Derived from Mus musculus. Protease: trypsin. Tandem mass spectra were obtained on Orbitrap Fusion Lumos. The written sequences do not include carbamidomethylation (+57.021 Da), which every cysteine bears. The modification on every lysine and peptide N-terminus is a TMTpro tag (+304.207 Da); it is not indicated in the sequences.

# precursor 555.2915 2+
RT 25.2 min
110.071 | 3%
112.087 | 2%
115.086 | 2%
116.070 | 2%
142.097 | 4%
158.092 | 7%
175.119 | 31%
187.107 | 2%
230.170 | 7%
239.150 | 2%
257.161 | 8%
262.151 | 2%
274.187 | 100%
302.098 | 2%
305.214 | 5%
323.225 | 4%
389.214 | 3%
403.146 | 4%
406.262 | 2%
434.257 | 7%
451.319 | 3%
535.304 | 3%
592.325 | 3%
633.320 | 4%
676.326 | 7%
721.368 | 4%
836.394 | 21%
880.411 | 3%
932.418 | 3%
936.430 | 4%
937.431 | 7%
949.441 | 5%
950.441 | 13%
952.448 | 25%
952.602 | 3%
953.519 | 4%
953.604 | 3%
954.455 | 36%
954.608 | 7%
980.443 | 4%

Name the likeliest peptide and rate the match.
1. ETGEDVR: 0.99

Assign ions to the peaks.
- 274.19: y_2
- 175.12: y_1
- 836.39: b_5
- 257.16: y_2-NH3
- 158.09: y_1-NH3
- 676.33: y_6
- 434.26: b_1
- 305.21: tag ion
- 721.37: b_4
- 403.15: internal-TGED
- 389.21: y_3
- 592.33: b_3
- 535.30: b_2
- 302.10: internal-GED
- 112.09: Imm-R-NH3
- 406.26: a_1

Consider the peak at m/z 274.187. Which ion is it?
Assignment for m/z 274.187: y_2, i.e. the last 2 residues (VR), charge 1+.

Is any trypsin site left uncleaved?
Missed sites: 0.

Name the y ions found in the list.
y1, y2, y3 and y6.

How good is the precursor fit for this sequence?
The theoretical value, m/z 555.2915, yields a relative error of -0.1 ppm.